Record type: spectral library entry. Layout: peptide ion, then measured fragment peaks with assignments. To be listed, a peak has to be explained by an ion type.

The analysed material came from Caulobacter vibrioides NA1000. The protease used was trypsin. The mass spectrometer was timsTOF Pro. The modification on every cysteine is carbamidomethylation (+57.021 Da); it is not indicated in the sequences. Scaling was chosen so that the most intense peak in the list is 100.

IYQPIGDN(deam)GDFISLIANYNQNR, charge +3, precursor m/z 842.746
• 271.149	10 "y2-H2O"
• 286.138	13 "internal IGD"
• 289.159	18 "y2"
• 383.190	9 "internal PIGD"
• 405.217	6 "b3"
• 435.153	10 "internal N(deam)GDF"
• 496.748	23 "y8(2+)"
• 502.264	7 "b4"
• 514.230	7 "y4-NH3"
• 531.263	18 "y4"
• 615.356	7 "b5"
• 694.324	15 "y5"
• 787.395	14 "b7"
• 808.367	20 "y6"
• 879.408	100 "y7"
• 947.438	8 "y17-H2O(2+)"
• 992.496	30 "y8"
• 1074.481	11 "b10"
• 1404.655	11 "b13-NH3"
• 1534.754	8 "b14"
• 2122.002	65 "y19"
ID confidence: 0.90

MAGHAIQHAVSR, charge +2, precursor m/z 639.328
• 369.173	3 "a4"
• 397.162	5 "b4"
• 440.204	2 "a5"
• 468.204	6 "b5"
• 509.775	2 "y9(2+)"
• 569.316	4 "y5"
• 581.289	4 "b6"
• 630.327	3 "parent-H2O(2+)"
• 630.822	3 "parent-NH3(2+)"
• 697.376	7 "y6"
• 709.347	2 "b7"
• 810.455	6 "y7"
• 881.494	13 "y8"
• 1075.573	12 "y10"
• 1146.610	5 "y11"
• 1277.656	100 "parent"
ID confidence: 0.99

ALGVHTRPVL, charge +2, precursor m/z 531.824
• 242.147	5 "b3"
• 313.221	10 "a4"
• 341.220	5 "b4"
• 352.712	3 "y6-H2O(2+)"
• 411.261	5 "y7(2+)"
• 430.762	3 "y8-H2O(2+)"
• 466.275	10 "b9(2+)"
• 478.274	3 "b5"
• 484.329	4 "y4"
• 522.823	6 "parent-H2O(2+)"
• 585.375	26 "y5"
• 722.430	47 "y6"
• 735.428	3 "b7"
• 821.493	6 "y7"
• 861.494	3 "y8-NH3"
• 878.519	62 "y8"
• 931.548	10 "b9"
• 1062.640	100 "parent"
ID confidence: 0.99